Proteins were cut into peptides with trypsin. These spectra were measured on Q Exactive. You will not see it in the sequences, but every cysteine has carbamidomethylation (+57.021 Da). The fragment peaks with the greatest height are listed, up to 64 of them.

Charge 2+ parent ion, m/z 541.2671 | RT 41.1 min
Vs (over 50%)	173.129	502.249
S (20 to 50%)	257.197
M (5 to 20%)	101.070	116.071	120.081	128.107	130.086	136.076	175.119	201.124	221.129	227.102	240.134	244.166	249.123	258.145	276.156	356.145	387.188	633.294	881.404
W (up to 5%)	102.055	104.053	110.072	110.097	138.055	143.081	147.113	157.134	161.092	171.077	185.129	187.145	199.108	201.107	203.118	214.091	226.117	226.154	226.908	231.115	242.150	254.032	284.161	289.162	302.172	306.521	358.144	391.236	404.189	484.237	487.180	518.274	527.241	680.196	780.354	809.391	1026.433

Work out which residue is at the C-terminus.
Lysine (K)

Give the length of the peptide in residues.
9 residues in total.

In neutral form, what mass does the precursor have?
From (m/z − 1.00728) × 2 we get 1080.520 Da.

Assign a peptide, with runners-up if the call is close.
TVTFMPEEK
P(correct): 99%

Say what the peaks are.
| m/z | ion |
|---|---|
| 147.113 | y(1)+ +K |
| 276.156 | y(2)+ +E |
| 502.249 | y(4)+ +PE |
| 633.294 | y(5)+ +M |
| 780.354 | y(6)+ +F |
| 881.404 | y(7)+ +T |
| 201.124 | b(2)+ +TV |
| 302.172 | b(3)+ +T |
| 130.086 | y(1)-NH3+ |
| 258.145 | y(2)-H2O+ |
| 387.188 | y(3)-H2O+ |
| 484.237 | y(4)-H2O+ |
| 284.161 | b(3)-H2O+ |
| 173.129 | a(2)+ |
| 199.108 | int(PE-CO) |
| 221.129 | int(TF-CO) |
| 227.102 | int(PE) |
| 231.115 | int(TF-H2O) |
| 249.123 | int(TF) |
| 356.145 | int(PEE) |
| 358.144 | int(MPE) |
| 102.055 | imm E |
| 104.053 | imm M |
| 120.081 | imm F |